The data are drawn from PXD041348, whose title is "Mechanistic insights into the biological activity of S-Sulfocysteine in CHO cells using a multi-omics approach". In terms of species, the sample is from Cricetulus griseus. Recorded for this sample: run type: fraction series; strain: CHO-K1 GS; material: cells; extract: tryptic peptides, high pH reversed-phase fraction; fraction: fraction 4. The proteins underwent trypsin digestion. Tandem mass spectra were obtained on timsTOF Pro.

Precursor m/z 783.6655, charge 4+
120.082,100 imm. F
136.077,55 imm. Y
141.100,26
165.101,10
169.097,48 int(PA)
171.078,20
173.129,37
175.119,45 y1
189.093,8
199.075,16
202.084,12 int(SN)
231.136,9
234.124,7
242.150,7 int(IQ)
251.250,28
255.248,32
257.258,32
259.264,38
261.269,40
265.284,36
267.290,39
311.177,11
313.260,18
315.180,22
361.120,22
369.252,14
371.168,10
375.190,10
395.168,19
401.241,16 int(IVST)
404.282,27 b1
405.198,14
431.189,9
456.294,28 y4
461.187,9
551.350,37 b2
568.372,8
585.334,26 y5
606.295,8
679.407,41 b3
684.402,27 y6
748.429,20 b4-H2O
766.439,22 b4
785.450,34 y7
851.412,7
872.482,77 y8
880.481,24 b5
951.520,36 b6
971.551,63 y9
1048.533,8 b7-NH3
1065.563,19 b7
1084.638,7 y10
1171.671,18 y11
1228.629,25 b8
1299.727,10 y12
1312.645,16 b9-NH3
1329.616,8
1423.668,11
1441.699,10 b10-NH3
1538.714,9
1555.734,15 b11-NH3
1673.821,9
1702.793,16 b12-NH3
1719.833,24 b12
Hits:
#1 (+304.21)-VFQSNANYTENFIQSIVSTVEPALR | near certain, 99%
Theoretical neutral mass: 3130.6260 Da
Matched intensity: 60%
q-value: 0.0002
From protein: Phosphoglucomutase-1 (Pgm1, A0A8C2N9R4)
Organism: Cricetulus griseus
Measured neutral mass: 3130.633 Da
Order not fixed by the main ion series: T9-F12, P22-L24